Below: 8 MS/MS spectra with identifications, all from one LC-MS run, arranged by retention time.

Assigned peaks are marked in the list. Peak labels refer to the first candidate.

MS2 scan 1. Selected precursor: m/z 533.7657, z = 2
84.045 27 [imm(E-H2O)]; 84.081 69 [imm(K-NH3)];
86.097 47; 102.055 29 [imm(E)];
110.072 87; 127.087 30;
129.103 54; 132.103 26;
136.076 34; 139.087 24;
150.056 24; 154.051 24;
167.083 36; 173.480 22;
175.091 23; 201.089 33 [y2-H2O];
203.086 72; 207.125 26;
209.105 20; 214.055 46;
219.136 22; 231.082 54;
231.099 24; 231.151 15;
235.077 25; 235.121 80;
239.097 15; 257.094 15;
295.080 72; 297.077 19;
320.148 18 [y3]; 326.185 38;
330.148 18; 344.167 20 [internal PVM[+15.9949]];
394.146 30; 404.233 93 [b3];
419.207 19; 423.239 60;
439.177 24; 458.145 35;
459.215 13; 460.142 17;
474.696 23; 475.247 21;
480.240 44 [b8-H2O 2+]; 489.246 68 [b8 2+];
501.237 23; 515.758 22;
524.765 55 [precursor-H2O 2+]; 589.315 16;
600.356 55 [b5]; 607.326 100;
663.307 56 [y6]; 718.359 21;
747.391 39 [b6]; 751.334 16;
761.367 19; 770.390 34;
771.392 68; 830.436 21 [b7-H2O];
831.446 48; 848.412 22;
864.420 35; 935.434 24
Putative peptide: KQFPVM[+15.9949]TEA, 99%
Protein: Acyl-CoA dehydrogenase family member 10 (ACAD10, Q6JQN1)

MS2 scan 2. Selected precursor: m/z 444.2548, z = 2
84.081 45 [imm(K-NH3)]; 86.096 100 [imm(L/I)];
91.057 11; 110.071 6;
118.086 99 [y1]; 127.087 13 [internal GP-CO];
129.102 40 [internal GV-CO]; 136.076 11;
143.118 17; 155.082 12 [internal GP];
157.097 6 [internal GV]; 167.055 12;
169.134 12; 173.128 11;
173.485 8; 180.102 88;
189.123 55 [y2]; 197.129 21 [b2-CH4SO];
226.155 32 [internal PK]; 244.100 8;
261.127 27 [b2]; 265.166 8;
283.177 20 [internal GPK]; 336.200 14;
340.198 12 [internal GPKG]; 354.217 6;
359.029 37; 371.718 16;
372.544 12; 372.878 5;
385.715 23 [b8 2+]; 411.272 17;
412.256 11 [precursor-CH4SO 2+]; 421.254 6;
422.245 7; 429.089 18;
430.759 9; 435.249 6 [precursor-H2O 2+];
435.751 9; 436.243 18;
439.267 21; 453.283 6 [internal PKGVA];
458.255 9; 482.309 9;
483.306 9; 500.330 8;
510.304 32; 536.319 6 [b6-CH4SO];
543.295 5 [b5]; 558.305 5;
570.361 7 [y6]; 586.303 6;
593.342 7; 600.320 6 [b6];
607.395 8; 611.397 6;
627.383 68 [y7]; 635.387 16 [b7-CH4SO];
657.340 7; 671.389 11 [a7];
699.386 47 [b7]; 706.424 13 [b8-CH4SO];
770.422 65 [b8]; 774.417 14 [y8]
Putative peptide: LM[+15.9949]GPKGVAV, 99%
Protein: Tripartite motif-containing protein 3 (TRIM3, O75382)

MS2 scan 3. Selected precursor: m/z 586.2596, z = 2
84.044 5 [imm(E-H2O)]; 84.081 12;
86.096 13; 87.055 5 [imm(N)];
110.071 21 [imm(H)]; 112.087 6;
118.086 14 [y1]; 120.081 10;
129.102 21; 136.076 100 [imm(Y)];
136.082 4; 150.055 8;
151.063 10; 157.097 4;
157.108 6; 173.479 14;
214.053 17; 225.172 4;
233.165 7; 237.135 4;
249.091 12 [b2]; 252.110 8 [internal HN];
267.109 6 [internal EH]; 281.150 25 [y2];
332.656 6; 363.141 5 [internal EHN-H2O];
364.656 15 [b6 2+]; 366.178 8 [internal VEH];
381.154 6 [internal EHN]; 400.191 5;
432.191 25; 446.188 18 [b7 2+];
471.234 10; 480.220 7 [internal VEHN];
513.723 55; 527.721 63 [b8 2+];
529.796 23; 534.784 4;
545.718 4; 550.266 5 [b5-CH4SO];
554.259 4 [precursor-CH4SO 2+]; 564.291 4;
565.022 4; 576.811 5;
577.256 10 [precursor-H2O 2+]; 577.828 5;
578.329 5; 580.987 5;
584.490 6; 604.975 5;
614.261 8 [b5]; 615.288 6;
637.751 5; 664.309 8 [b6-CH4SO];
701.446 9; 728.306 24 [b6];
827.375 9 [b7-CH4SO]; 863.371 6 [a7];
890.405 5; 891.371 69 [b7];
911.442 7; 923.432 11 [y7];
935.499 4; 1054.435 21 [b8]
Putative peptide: TM[+15.9949]VEHNYYV, 99%
Protein: Discoidin, CUB and LCCL domain-containing protein 2 (DCBLD2, Q96PD2)

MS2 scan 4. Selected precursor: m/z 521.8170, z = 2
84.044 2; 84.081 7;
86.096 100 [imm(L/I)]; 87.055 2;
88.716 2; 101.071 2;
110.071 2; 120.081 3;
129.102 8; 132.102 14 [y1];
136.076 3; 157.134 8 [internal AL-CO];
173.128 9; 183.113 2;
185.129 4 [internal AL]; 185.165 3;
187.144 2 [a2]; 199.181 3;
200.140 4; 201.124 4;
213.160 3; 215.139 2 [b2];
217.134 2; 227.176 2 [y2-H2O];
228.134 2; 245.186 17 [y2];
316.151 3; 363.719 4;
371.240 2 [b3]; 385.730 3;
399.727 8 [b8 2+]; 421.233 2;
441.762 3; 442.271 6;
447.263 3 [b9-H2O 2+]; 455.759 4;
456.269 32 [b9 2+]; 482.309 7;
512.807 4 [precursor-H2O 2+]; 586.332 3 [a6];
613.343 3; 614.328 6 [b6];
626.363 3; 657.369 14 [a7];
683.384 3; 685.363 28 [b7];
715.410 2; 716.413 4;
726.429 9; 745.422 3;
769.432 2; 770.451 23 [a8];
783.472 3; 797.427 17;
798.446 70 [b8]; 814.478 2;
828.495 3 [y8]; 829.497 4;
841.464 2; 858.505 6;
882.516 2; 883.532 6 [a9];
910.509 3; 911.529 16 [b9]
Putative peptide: TLRDGAALLL, 99%
Protein: TAF6-like RNA polymerase II p300/CBP-associated factor-associated factor 65 kDa subunit 6L (TAF6L, Q9Y6J9)

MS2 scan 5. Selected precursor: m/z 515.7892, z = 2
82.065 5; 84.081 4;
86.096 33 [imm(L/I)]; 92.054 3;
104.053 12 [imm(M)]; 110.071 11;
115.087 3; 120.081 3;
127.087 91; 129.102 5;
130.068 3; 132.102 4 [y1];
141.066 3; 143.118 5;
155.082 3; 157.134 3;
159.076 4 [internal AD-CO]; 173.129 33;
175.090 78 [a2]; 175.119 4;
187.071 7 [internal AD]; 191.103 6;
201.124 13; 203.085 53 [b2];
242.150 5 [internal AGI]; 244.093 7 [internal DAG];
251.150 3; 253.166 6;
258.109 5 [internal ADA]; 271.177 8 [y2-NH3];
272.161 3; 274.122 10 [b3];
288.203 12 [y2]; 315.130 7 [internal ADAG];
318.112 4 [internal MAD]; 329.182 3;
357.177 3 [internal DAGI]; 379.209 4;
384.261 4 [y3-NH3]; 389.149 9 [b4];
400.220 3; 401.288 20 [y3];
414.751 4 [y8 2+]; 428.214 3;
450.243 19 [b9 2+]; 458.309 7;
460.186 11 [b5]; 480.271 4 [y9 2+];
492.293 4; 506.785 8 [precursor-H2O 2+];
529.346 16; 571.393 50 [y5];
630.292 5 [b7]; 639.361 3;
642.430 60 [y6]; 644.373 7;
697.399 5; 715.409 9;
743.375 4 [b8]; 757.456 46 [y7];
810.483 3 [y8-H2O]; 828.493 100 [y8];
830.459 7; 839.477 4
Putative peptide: AMADAGILRL, 99%
Protein: Leucine--tRNA ligase, cytoplasmic (LARS1, Q9P2J5)

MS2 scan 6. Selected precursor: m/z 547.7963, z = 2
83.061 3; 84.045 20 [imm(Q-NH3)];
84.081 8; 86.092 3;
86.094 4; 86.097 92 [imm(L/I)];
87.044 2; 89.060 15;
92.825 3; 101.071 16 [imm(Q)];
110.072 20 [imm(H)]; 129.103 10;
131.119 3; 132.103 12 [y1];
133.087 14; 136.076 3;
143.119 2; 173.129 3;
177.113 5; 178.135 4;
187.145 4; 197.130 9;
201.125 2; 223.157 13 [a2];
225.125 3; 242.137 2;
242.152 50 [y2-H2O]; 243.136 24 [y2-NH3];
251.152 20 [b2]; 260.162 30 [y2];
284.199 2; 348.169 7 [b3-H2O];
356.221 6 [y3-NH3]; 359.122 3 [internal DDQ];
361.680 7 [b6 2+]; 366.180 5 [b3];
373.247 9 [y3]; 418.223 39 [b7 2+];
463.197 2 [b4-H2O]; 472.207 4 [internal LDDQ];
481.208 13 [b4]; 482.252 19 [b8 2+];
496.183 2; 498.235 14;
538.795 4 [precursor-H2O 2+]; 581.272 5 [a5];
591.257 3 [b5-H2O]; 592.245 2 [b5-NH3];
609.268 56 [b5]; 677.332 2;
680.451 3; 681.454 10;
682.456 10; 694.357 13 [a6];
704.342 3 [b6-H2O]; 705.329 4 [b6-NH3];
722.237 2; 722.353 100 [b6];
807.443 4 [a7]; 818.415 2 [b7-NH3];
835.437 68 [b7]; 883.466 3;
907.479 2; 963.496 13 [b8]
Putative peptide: HLDDQILQL, 99%
Protein: Epididymis-specific alpha-mannosidase (MAN2B2, Q9Y2E5)

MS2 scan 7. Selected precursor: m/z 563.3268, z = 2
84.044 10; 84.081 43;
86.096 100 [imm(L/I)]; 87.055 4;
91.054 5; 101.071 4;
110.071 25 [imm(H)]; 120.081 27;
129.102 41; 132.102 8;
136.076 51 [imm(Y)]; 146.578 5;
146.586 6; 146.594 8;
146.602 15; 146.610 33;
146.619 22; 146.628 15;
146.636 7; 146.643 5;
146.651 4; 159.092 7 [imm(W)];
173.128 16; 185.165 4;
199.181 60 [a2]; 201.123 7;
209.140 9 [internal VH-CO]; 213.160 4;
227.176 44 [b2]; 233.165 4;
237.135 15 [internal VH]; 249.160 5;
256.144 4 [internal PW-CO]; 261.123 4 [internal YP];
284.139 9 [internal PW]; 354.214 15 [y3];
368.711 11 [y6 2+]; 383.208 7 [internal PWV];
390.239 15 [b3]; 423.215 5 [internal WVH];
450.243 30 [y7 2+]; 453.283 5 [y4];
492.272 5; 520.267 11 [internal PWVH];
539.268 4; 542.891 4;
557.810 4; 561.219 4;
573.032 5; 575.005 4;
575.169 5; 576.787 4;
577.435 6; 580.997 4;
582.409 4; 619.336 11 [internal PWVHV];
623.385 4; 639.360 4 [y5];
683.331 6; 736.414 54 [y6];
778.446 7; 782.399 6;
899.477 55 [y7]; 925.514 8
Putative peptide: LIYPWVHVV, 99%
Protein: BLOC-2 complex member HPS3 (HPS3, Q969F9)

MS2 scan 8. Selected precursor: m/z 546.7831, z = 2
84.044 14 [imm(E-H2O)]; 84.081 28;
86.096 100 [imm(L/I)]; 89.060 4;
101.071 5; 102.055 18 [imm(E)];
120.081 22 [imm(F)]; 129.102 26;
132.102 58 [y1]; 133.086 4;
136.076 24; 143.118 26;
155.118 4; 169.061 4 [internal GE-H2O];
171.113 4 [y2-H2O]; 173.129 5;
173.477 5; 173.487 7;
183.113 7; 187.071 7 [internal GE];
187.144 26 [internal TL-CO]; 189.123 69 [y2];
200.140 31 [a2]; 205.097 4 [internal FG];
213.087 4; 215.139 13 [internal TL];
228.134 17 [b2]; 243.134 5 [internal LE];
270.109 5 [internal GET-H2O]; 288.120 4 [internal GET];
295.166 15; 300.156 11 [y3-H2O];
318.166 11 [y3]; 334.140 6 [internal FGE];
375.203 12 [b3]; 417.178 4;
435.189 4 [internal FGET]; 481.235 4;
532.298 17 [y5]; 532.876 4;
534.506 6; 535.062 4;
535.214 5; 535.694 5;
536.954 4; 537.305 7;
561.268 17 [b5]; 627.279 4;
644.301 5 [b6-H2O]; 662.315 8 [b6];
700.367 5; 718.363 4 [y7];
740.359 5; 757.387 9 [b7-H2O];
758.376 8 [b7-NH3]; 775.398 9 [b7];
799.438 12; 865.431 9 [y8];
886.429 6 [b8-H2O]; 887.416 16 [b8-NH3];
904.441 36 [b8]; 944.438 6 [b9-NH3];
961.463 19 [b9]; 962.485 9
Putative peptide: NLFGETLEGL, 99%
Protein: Chromodomain-helicase-DNA-binding protein 9 (CHD9, Q3L8U1)

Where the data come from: Source species: Homo sapiens. Sample details: run type: fraction series; strain: SK-N-MC expressing HLA-A*02:01; material: cells; health: Ewing sarcoma; treatment: interferon gamma; dose: 100 IU/mL; time: 24 h; extract: HLA class I peptides (bb7.2 immunoprecipitation); fraction: 6. These peptides were analyzed without prior protease digestion. Fragment spectra were generated by HCD and measured on Orbitrap Fusion.